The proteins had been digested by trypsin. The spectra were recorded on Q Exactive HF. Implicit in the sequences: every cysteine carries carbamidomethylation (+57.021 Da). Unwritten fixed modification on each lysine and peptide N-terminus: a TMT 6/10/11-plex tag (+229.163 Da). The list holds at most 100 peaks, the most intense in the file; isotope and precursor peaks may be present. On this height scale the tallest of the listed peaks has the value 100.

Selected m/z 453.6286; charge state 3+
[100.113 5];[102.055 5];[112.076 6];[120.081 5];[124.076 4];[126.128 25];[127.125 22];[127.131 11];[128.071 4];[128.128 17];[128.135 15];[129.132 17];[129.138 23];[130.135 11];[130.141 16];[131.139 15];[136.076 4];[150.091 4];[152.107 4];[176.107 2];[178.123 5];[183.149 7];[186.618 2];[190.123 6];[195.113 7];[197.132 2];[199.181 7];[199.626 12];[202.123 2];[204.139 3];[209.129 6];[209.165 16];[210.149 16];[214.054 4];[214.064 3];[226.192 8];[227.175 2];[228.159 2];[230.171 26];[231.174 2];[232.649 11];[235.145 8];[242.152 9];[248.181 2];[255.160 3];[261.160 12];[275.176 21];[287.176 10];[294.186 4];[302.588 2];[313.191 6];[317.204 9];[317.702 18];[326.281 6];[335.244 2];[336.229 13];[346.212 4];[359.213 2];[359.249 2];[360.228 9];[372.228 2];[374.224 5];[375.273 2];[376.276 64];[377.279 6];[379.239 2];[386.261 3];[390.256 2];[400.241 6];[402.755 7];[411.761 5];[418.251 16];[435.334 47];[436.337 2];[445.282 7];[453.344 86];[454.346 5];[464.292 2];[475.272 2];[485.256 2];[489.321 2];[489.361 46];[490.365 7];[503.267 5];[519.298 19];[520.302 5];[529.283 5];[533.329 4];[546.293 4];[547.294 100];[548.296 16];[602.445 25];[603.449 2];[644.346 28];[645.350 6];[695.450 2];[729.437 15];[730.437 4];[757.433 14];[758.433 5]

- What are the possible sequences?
  STEPILIK, 0.99

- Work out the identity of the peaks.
  376.276 = y1, 489.361 = y2, 602.445 = y3, 317.204 = b1, 418.251 = b2, 547.294 = b3, 644.346 = b4, 757.433 = b5, 359.249 = y1-NH3, 400.241 = b2-H2O, 529.283 = b3-H2O, 390.256 = a2, 519.298 = a3, 729.437 = a5, 199.181 = int IL-CO, 227.175 = int IL, 102.055 = immonium E, 230.171 = tag ion, 126.128 = reporter ion, 127.125 = reporter ion, 127.131 = reporter ion, 128.128 = reporter ion, 128.135 = reporter ion, 129.132 = reporter ion, 129.138 = reporter ion, 130.135 = reporter ion, 130.141 = reporter ion, 131.139 = reporter ion, 231.174 = tag ion+i, 377.279 = y1+i, 490.365 = y2+i, 520.302 = a3+i, 548.296 = b3+i, 603.449 = y3+i, 645.350 = b4+i, 730.437 = a5+i, 758.433 = b5+i